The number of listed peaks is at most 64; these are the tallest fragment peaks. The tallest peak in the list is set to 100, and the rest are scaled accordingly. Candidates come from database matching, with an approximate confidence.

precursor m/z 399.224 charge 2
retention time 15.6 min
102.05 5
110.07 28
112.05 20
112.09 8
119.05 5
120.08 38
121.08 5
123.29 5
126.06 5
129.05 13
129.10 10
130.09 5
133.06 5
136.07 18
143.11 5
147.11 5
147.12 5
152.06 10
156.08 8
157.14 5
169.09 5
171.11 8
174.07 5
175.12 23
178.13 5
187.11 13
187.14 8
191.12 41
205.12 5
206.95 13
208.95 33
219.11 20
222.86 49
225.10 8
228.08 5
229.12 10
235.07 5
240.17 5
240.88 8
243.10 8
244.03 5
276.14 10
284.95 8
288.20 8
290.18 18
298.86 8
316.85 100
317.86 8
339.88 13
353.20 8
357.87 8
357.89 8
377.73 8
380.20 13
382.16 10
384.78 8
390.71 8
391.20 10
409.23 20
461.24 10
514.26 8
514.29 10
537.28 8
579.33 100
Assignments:
175.12 y1
409.23 y3
579.33 y5
290.18 y5²⁺
219.11 b2
276.14 b3
191.12 a2
390.71 precursor-NH3²⁺
110.07 imm. H
120.08 imm. F
Ranking:
1. AFGIHPR	likely

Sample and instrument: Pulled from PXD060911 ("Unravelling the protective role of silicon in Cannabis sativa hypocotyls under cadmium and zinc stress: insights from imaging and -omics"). The sample is from Cannabis sativa. About 50 mg hypocotyl lysed (PreOmics iST), homogenized, sequentially extracted into 3 cell wall protein fractions, Bradford quantified, 50 µg digested (iST); nanoLC (Eksigent NanoLC-425) coupled to TripleTOF 6600+. The sample: material: hypocotyl; treatment: control. Protein digestion was performed with trypsin. Instrument: TripleTOF 6600 (fragmentation by CID).